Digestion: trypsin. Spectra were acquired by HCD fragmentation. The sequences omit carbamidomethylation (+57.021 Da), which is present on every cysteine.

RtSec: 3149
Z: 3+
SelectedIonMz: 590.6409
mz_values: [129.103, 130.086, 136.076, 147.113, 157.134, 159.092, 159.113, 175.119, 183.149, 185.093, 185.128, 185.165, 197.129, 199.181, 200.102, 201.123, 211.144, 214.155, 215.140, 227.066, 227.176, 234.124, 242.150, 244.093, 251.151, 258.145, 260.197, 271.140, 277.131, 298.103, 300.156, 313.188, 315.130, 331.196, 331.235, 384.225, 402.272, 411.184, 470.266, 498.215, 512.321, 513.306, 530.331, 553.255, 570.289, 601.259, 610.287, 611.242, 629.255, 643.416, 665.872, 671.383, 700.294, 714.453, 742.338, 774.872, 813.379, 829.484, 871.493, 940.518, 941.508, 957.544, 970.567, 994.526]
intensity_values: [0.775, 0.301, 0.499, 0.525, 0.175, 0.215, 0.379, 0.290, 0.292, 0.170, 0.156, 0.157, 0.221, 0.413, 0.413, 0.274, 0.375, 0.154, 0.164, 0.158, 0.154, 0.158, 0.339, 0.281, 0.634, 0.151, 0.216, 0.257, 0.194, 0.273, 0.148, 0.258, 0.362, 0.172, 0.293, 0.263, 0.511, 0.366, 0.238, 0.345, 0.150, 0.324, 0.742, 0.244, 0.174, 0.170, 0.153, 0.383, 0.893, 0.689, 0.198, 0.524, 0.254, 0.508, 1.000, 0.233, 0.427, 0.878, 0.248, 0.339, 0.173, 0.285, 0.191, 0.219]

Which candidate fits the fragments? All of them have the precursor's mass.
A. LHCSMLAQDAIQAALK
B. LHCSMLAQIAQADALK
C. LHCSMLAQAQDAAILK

A, which is LHCSMLAQDAIQAALK. A count of matched b and y ions gives 16 for A, 12 for B and 11 for C.

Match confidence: 99%
Assignments: y1-H2O 129.103, y1-NH3 130.086, y1 147.113, internal LA-CO 157.134, internal LA 185.128, internal AQ 200.102, internal IQ-CO 214.155, internal IQ 242.150, internal QD 244.093, b2 251.151, y2 260.197, internal QAA 271.140, internal DAI 300.156, internal LAQ 313.188, b5++ 315.130, y3 331.235, internal AIQA 384.225, y4 402.272, b3 411.184, y9-H2O++ 470.266, b4 498.215, y5-NH3 513.306, y5 530.331, a5 601.259, b5-H2O 611.242, b5 629.255, y6 643.416, y7 714.453, b6 742.338, b7 813.379, y8 829.484, y9-NH3 940.518, y9 957.544